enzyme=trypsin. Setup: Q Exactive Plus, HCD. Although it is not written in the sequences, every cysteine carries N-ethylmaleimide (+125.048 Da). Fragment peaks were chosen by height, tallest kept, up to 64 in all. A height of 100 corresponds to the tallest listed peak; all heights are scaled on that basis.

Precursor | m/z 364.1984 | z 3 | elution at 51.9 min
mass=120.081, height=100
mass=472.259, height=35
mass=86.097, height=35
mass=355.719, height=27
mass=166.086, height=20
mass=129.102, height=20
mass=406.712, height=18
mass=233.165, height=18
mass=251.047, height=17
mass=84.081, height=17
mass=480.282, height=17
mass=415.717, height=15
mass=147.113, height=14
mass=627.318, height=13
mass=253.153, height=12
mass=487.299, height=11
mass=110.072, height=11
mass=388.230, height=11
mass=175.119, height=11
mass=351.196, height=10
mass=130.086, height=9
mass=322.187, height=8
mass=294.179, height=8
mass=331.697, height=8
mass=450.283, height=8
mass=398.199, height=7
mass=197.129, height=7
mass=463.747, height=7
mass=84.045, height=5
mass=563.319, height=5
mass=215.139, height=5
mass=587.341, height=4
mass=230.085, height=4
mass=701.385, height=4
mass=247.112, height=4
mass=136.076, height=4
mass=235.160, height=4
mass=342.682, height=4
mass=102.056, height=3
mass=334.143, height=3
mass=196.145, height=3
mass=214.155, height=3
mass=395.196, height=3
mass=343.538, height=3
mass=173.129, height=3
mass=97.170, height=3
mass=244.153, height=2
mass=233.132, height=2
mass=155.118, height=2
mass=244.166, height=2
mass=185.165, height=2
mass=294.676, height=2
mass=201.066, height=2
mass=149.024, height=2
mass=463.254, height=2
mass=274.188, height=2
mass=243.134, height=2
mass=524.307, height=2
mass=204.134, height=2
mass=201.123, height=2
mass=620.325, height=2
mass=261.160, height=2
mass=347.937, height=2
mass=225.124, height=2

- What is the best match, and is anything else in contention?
  FLENHKFR, high

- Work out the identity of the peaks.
  - 175.12: y1
- 322.19: y2
- 450.28: y3
- 587.34: y4
- 701.39: y5
- 351.20: y5^2
- 415.72: y6^2
- 472.26: y7^2
- 261.16: b2
- 342.68: y5-NH3^2
- 406.71: y6-H2O^2
- 463.25: y7-H2O^2
- 463.75: y7-NH3^2
- 233.17: a2
- 215.14: int(LE-CO)
- 225.12: int(LE-H2O)
- 243.13: int(LE)
- 84.05: E-H2O immonium
- 84.08: K-NH3 immonium
- 86.10: L/I immonium
- 102.06: E immonium
- 110.07: H immonium
- 120.08: F immonium

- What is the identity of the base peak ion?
  That's F immonium at m/z 120.081, in other words the immonium ion of phenylalanine.

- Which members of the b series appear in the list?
  b2.